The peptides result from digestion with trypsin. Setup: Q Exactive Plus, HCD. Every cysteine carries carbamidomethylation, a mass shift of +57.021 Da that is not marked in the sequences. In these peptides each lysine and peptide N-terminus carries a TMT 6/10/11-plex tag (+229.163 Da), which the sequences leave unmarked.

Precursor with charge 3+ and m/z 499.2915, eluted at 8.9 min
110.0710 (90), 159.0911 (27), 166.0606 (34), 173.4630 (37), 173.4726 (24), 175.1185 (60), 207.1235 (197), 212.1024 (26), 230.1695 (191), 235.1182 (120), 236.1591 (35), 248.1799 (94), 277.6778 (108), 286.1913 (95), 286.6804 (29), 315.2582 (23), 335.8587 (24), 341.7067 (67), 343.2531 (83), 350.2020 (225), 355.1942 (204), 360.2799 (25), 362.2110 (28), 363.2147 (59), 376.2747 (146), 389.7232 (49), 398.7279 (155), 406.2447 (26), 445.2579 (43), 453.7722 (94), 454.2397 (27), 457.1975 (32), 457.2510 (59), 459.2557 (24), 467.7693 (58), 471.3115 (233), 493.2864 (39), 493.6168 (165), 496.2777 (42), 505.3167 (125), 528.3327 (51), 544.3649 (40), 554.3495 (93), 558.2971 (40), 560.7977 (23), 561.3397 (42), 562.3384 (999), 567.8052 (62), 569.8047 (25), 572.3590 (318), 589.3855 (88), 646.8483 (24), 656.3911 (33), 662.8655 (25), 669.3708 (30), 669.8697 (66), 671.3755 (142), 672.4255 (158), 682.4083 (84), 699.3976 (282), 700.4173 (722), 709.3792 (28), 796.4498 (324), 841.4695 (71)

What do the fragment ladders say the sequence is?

The neutral mass is 1494.853 Da for the 3+ precursor at m/z 499.2915.

The y ladder begins at 19.018 (water plus a proton) and is read from the C-terminus:
y1 376.2747: +357.2569 = K(+229.16)
y2 505.3167: +129.0420 = E
y3 562.3384: +57.0217 = G
y4 699.3976: +137.0592 = H
y5 796.4498: +97.0522 = P
Whole peptide (MH+) minus the last y ion: 699.41 = an unresolved gap

b series, N-terminal end first, starting from the mass of a proton (1.007):
b1 343.2531: +342.2458 = L/I with the terminal +229.16
b2 471.3115: +128.0584 = Q
b3 572.3590: +101.0475 = T
b4 700.4173: +128.0583 = Q

LQTQPHGEK, calculated mass 1494.856 Da, is the peptide that was matched. Telling L from I takes more than these masses.

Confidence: high, 99%
Matched peaks:
y1	376.2747
y2	505.3167
y3	562.3384
y4	699.3976
y4++	350.2020
y5	796.4498
y5++	398.7279
b1	343.2531
b2	471.3115
b3	572.3590
b4	700.4173
b6++	467.7693
b7++	496.2777
b8++	560.7977
y5-H2O++	389.7232
y6-NH3++	454.2397
b3-H2O	554.3495
b4-H2O	682.4083
b6-NH3++	459.2557
a1	315.2582
a3	544.3649
a4	672.4255
prec-H2O+++	493.2864
prec-NH3+++	493.6168
int PH-CO	207.1235
int PH	235.1182
immonium H	110.0710
cleaved tag	230.1695